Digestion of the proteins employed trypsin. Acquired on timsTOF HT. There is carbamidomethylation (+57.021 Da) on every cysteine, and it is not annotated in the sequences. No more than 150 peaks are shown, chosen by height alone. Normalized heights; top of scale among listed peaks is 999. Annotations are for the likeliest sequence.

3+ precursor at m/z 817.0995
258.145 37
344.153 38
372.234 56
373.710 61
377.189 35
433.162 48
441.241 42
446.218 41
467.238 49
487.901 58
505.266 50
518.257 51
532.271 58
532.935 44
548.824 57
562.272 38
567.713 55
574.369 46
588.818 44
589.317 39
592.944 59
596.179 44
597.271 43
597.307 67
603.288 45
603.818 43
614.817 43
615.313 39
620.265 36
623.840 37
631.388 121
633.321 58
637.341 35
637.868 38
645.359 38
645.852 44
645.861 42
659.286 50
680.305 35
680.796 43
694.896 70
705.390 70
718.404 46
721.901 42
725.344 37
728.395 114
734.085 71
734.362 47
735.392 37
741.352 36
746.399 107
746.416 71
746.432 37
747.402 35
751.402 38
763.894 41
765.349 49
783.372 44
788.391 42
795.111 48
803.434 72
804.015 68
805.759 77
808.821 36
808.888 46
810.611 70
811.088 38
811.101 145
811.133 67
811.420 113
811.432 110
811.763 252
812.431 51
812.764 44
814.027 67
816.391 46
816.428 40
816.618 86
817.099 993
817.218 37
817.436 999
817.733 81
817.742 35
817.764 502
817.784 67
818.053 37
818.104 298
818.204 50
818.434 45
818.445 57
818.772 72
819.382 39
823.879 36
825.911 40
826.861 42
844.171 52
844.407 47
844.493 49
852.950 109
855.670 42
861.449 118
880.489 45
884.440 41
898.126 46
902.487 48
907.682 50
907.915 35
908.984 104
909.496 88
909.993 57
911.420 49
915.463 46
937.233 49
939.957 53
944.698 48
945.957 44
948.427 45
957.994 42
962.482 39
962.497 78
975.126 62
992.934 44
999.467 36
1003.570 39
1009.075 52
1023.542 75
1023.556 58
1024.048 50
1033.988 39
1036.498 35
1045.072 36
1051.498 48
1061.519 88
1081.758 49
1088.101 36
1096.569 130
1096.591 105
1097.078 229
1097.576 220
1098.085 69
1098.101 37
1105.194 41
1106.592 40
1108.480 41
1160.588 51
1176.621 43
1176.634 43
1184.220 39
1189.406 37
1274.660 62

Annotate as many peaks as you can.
{"574.369": "y_5", "631.388": "y_6", "861.449": "y_8", "962.497": "y_9", "532.271": "y_10(2+)", "1176.621": "y_11", "588.818": "y_11(2+)", "645.359": "y_12(2+)", "694.896": "y_13(2+)", "908.984": "y_17(2+)", "1096.569": "y_20(2+)", "258.145": "b_2", "633.321": "b_5", "746.416": "b_6", "373.710": "b_6(2+)", "1061.519": "b_9", "1160.588": "b_10", "637.341": "b_11(2+)", "844.407": "y_8-NH3", "728.395": "b_6-H2O", "915.463": "b_8-NH3", "735.392": "b_13-H2O(2+)", "811.101": "p-H2O(3+)", "811.420": "p-NH3(3+)", "817.099": "p(3+)", "589.317": "y_11(2+) isotope", "645.861": "y_12(2+) isotope", "811.432": "p-H2O(3+) isotope", "811.763": "p-H2O(3+) 2nd isotope", "817.436": "p(3+) isotope", "817.764": "p(3+) 2nd isotope", "818.104": "p(3+) 3rd isotope", "1097.078": "y_20(2+) isotope", "1097.576": "y_20(2+) 2nd isotope", "1098.085": "y_20(2+) 3rd isotope"}

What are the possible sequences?
#1 EKFDIIADEVIITTDDGTIGRK (near certain)

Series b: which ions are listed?
b2, b5, b6, b9, b10 and b11.

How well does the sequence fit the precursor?
The calculated m/z equals 817.0989; accordingly, the error equals +0.8 ppm.